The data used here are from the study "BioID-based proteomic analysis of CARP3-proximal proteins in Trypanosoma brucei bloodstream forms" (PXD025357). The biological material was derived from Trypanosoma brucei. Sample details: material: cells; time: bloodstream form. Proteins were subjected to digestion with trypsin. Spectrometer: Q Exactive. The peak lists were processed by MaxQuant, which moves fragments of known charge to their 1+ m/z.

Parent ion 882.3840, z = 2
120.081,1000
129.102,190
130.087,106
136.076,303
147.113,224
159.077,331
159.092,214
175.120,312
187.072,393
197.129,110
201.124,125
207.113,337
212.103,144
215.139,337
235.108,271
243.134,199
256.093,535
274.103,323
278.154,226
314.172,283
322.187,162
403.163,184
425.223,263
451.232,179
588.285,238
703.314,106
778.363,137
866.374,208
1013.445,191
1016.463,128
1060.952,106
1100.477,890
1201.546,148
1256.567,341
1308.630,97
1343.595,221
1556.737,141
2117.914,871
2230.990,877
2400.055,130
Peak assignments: [(120.081, "imm(F)"), (129.102, "y1-18"), (130.087, "y1-17"), (136.076, "imm(Y)"), (147.113, "y1"), (159.077, "a2"), (187.072, "b2"), (207.113, "internal-SF-28"), (235.108, "internal-SF"), (256.093, "b3-18"), (274.103, "b3"), (278.154, "y2"), (403.163, "b4-18"), (425.223, "y3"), (588.285, "y4"), (703.314, "y5"), (866.374, "y6"), (1013.445, "y7"), (1100.477, "y8"), (1256.567, "y10"), (1343.595, "y11")]
Matches:
* DASFSGVSFYDYFMK (prob. 0.99)
Chemical formula: C83H110N16O25S; Calculated monoisotopic mass: 1762.7549 Da; Share of listed intensity explained: 59%; Bonds covered: 12 of 14; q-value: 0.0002; Species: Trypanosoma brucei